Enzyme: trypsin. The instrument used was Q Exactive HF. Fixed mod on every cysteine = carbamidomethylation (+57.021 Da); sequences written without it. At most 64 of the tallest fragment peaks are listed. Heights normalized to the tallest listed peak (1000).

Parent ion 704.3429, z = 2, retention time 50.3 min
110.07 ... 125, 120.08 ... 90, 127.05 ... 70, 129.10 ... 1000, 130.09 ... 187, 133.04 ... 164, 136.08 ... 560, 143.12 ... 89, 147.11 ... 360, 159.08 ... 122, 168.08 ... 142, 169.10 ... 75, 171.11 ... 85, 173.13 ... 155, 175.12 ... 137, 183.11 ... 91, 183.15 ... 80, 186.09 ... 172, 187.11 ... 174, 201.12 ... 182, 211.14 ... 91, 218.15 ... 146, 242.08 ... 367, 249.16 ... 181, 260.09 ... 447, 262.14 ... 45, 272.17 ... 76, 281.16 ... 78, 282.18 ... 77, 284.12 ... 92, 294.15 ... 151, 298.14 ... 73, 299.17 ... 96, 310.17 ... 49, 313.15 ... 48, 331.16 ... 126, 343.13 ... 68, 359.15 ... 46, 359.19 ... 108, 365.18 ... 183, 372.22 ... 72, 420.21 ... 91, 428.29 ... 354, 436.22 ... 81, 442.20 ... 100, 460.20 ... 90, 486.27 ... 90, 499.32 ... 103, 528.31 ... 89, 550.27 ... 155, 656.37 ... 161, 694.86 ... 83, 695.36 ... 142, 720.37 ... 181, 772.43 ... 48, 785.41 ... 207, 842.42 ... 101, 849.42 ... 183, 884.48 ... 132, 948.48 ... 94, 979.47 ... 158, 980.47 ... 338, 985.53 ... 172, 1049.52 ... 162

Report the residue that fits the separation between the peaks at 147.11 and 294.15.
Spacing 147.04 -> methionine (M) with oxidation, residue mass 147.04.

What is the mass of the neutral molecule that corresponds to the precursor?
The value is 1406.671 Da, the product of (m/z − 1.00728) and 2.

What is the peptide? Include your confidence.
* GSDVTVEGINAAM(ox)K: 99%

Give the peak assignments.
y1 +K at 147.11, y2 +M(ox) at 294.15, y3 +A at 365.18, y4 +A at 436.22, y5 +N at 550.27, y7 +GI at 720.37, y8 +E at 849.42, y9 +V at 948.48, y10 +T at 1049.52, b3 +GSD at 260.09, b4 +V at 359.15, b5 +T at 460.20, y1-H2O at 129.10, y1-NH3 at 130.09, y4-CH4SO at 372.22, y5-CH4SO at 486.27, y7-CH4SO at 656.37, y8-CH4SO at 785.41, y9-CH4SO at 884.48, y10-CH4SO at 985.53, b2-H2O at 127.05, b3-H2O at 242.08, b5-H2O at 442.20, a4 at 331.16, internal INA at 299.17